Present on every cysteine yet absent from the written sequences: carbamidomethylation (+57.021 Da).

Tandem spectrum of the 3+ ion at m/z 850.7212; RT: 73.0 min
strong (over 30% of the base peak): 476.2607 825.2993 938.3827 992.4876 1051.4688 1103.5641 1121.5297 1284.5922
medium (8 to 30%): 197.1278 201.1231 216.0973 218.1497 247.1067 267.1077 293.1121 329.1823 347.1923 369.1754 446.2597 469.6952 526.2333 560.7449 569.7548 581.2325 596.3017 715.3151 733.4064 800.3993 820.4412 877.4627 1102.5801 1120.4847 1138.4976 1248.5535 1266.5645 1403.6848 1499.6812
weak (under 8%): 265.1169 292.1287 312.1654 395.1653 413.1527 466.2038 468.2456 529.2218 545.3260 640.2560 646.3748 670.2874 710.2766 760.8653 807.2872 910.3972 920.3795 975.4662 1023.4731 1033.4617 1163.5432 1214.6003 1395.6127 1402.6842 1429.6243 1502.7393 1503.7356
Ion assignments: y2 +AK = 218.1497 | y3 +E = 347.1923 | y4 +V = 446.2597 | y5 +V = 545.3260 | y6 +T = 646.3748 | y7 +S = 733.4064 | y8 +S = 820.4412 | y9 +G = 877.4627 | y10 +N(+0.98) = 992.4876 | y11 +E = 1121.5297 | y12 +Y = 1284.5922 | y14 +SQ = 1499.6812 | b2 +HE = 267.1077 | b3 +Q = 395.1653 | b4 +A = 466.2038 | b5 +D = 581.2325 | b6 +E = 710.2766 | b7 +D = 825.2993 | b7^2 = 413.1527 | b8 +L = 938.3827 | b8^2 = 469.6952 | b9 +L = 1051.4688 | b9^2 = 526.2333 | b10 +S = 1138.4976 | b10^2 = 569.7548 | b11 +Q = 1266.5645 | b12 +Y = 1429.6243 | b12^2 = 715.3151 | y2-NH3 = 201.1231 | y3-H2O = 329.1823 | y10-NH3 = 975.4662 | y13-NH3 = 1395.6127 | b7-H2O = 807.2872 | b8-H2O = 920.3795 | b9-H2O = 1033.4617 | b10-H2O = 1120.4847 | b10-H2O^2 = 560.7449 | b11-H2O = 1248.5535 | a9 = 1023.4731 | int. SQ = 216.0973 | int. YE-CO = 265.1169 | int. QY = 292.1287 | int. YE = 293.1121
Candidates:
  HEQADEDLLSQYEN(+0.98)GSSTVVEAK | 0.99
Chemical formula: C106H164N28O45
Theoretical neutral mass: 2549.1405 Da
Explained intensity: 78%
Taxon: Homo sapiens

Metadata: The biological source of the sample is Homo sapiens. Conditions of this sample: strain: K562; treatment: none (nuclear proteome); extract: nuclear extract, FASP digest; method: label-free, SAX fractionation; fraction: SAX pH 3. Protease: trypsin. The experiment used HCD for fragmentation.